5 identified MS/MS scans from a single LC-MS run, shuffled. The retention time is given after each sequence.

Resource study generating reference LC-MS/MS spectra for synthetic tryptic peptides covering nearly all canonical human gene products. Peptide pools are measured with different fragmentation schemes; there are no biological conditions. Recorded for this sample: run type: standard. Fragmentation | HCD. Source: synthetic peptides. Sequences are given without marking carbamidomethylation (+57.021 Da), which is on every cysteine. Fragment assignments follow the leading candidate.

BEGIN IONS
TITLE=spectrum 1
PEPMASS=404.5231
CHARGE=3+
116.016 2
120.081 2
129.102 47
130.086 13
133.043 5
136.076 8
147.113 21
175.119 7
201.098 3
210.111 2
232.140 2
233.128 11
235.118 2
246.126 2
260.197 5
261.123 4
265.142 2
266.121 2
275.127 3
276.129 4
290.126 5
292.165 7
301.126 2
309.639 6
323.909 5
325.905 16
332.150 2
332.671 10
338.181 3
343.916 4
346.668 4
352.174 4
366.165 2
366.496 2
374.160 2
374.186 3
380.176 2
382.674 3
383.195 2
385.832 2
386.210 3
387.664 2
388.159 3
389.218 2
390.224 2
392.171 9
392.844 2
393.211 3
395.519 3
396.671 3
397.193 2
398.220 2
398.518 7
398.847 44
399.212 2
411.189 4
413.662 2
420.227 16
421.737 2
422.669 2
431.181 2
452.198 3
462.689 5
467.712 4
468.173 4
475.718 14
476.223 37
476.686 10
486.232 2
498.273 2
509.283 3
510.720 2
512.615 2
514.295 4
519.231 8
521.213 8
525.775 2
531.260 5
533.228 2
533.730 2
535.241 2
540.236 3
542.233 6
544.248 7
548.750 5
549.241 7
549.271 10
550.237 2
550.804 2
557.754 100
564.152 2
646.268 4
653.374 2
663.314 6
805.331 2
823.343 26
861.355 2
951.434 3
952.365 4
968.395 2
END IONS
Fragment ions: 147.11 is y1 +K | 260.20 is y2 +I | 420.23 is y3 +C | 549.27 is y4 +E | 663.31 is y5 +N | 823.34 is y6 +C | 951.43 is y7 +K | 476.22 is y7++ | 557.75 is y8++ +Y | 261.12 is b2 +PY | 389.22 is b3 +K | 275.13 is b4++ +C | 332.15 is b5++ +N | 396.67 is b6++ +E | 952.37 is b7 +C | 476.69 is b7++ | 533.23 is b8++ +I | 129.10 is y1-H2O | 130.09 is y1-NH3 | 531.26 is y4-H2O | 805.33 is y6-H2O | 467.71 is y7-NH3++ | 548.75 is y8-H2O++ | 266.12 is b4-H2O++ | 646.27 is b5-NH3 | 387.66 is b6-H2O++ | 388.16 is b6-NH3++ | 468.17 is b7-NH3++ | 233.13 is a2 | 398.52 is p-H2O+++ | 398.85 is p-NH3+++ | 292.17 is int. YK | 452.20 is int. YKC | 564.15 is int. CNEC | 133.04 is imm C(cam) | 136.08 is imm Y | 533.73 is b8++ 13C
Best match: PYKCNECIK
Estimated probability: 0.99
Not ruled out: none in contention
RT (min): 13.9

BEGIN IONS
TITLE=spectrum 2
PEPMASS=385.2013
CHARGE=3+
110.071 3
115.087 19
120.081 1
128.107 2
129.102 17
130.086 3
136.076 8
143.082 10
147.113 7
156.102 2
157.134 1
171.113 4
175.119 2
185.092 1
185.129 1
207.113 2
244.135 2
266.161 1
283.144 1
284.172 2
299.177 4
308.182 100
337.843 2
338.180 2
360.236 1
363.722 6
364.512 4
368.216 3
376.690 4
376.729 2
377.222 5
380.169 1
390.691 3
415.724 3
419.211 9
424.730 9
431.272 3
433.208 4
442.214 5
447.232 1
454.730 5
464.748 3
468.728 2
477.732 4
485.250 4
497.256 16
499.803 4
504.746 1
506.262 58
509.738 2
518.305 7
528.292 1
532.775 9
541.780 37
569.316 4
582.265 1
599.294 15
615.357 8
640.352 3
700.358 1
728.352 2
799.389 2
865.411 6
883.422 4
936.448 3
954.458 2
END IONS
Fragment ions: 147.11 is y1 +K | 284.17 is y2 +H | 424.73 is y6++ | 506.26 is y7++ +Y | 337.84 is y7+++ | 541.78 is y8++ +A | 143.08 is b2 +AA | 129.10 is y1-H2O | 130.09 is y1-NH3 | 266.16 is y2-H2O | 115.09 is a2 | 110.07 is imm H | 120.08 is imm F | 136.08 is imm Y | 338.18 is y7+++ 13C
Best match: AAYFRNFHK
Estimated probability: 0.99
Not ruled out: none in contention
RT (min): 21.3

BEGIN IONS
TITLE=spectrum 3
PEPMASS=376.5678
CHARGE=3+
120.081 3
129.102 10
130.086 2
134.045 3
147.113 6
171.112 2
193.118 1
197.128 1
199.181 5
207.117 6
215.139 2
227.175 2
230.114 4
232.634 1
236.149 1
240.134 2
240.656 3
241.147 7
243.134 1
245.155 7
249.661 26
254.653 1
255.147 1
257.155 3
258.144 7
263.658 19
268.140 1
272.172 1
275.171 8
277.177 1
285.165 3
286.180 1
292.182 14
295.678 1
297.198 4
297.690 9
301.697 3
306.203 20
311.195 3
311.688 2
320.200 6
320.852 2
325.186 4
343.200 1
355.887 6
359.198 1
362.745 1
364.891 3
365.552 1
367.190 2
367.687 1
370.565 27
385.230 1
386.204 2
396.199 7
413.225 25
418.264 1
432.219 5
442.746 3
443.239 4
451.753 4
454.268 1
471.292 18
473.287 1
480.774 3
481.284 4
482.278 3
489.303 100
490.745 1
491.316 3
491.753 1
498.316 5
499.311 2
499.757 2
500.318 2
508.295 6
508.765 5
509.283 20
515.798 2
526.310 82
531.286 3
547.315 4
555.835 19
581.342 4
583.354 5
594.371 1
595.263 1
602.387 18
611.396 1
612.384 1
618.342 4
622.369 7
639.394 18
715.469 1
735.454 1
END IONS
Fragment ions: 147.11 is y1 +K | 275.17 is y2 +Q | 489.30 is y4 +LT | 245.16 is y4++ | 602.39 is y5 +I | 301.70 is y5++ | 715.47 is y6 +L | 500.32 is y8++ +RQ | 285.17 is b2 +QR | 413.23 is b3 +Q | 207.12 is b3++ | 526.31 is b4 +L | 263.66 is b4++ | 639.39 is b5 +I | 320.20 is b5++ | 129.10 is y1-H2O | 130.09 is y1-NH3 | 258.14 is y2-NH3 | 471.29 is y4-H2O | 236.15 is y4-H2O++ | 491.32 is y8-H2O++ | 268.14 is b2-NH3 | 396.20 is b3-NH3 | 508.30 is b4-H2O | 509.28 is b4-NH3 | 254.65 is b4-H2O++ | 255.15 is b4-NH3++ | 622.37 is b5-NH3 | 311.20 is b5-H2O++ | 311.69 is b5-NH3++ | 735.45 is b6-NH3 | 418.26 is b7-H2O++ | 385.23 is a3 | 498.32 is a4 | 611.40 is a5 | 370.57 is p-H2O+++ | 197.13 is int. LT-H2O | 199.18 is int. LI-CO | 215.14 is int. LT | 227.18 is int. LI | 230.11 is int. TQ | 325.19 is int. LTQ-H2O | 343.20 is int. LTQ
Best match: QRQLILTQK
Estimated probability: 0.99
Not ruled out: none in contention
RT (min): 22.0

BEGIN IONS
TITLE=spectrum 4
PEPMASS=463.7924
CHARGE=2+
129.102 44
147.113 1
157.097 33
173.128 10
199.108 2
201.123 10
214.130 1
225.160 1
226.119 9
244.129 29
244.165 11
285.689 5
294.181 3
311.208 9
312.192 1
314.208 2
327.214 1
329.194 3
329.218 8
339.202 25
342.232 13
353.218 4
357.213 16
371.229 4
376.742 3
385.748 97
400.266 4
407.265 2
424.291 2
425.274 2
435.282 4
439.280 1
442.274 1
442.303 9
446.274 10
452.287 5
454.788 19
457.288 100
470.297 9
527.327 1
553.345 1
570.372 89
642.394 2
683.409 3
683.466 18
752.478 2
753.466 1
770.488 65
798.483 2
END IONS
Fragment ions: 147.11 is y1 +K | 244.17 is y2 +P | 400.27 is y3 +R | 457.29 is y4 +G | 570.37 is y5 +L | 285.69 is y5++ | 342.23 is y6++ +L | 770.49 is y7 +S | 385.75 is y7++ | 435.28 is y8++ +V | 157.10 is b2 +GV | 244.13 is b3 +S | 357.21 is b4 +L | 470.30 is b5 +L | 439.28 is y4-H2O | 553.35 is y5-NH3 | 752.48 is y7-H2O | 753.47 is y7-NH3 | 376.74 is y7-H2O++ | 226.12 is b3-H2O | 339.20 is b4-H2O | 452.29 is b5-H2O | 129.10 is a2 | 329.22 is a4 | 442.30 is a5 | 454.79 is p-H2O++ | 173.13 is int. SL-CO | 201.12 is int. SL | 214.13 is int. GR | 314.21 is int. SLL | 327.21 is int. LGR | 371.23 is int. SLLG
Best match: GVSLLGRPK
Estimated probability: 0.99
Not ruled out: none in contention
RT (min): 25.0

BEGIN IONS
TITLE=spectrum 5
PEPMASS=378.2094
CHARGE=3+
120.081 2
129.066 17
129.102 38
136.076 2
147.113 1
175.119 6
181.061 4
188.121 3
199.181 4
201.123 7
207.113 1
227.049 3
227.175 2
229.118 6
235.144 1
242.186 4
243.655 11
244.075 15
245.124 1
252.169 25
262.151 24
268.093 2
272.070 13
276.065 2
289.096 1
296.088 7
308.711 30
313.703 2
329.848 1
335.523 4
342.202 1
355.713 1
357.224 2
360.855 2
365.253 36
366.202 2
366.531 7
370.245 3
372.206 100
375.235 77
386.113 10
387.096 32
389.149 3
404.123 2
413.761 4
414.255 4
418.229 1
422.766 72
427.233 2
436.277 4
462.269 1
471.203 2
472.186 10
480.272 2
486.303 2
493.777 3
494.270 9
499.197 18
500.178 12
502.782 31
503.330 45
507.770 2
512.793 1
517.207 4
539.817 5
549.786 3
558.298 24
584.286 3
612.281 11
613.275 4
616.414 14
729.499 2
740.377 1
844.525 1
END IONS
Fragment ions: 175.12 is y1 +R | 262.15 is y2 +S | 375.24 is y3 +L | 188.12 is y3++ | 503.33 is y4 +K | 252.17 is y4++ | 616.41 is y5 +L | 308.71 is y5++ | 729.50 is y6 +L | 365.25 is y6++ | 844.53 is y7 +D | 422.77 is y7++ | 502.78 is y8++ +C | 335.52 is y8+++ | 289.10 is b2 +QC | 404.12 is b3 +D | 517.21 is b4 +L | 245.12 is y2-NH3 | 357.22 is y3-H2O | 486.30 is y4-NH3 | 243.66 is y4-NH3++ | 413.76 is y7-H2O++ | 414.26 is y7-NH3++ | 493.78 is y8-H2O++ | 494.27 is y8-NH3++ | 272.07 is b2-NH3 | 386.11 is b3-H2O | 387.10 is b3-NH3 | 499.20 is b4-H2O | 500.18 is b4-NH3 | 612.28 is b5-H2O | 740.38 is b6-H2O | 427.23 is b7-H2O++ | 372.21 is p-H2O+++ | 199.18 is int. LL-CO | 201.12 is int. LS | 227.18 is int. LL | 229.12 is int. DL | 242.19 is int. LK | 276.07 is int. CD | 342.20 is int. DLL | 389.15 is int. CDL
Best match: QCDLLKLSR
Estimated probability: 0.99
Not ruled out: none in contention
RT (min): 31.1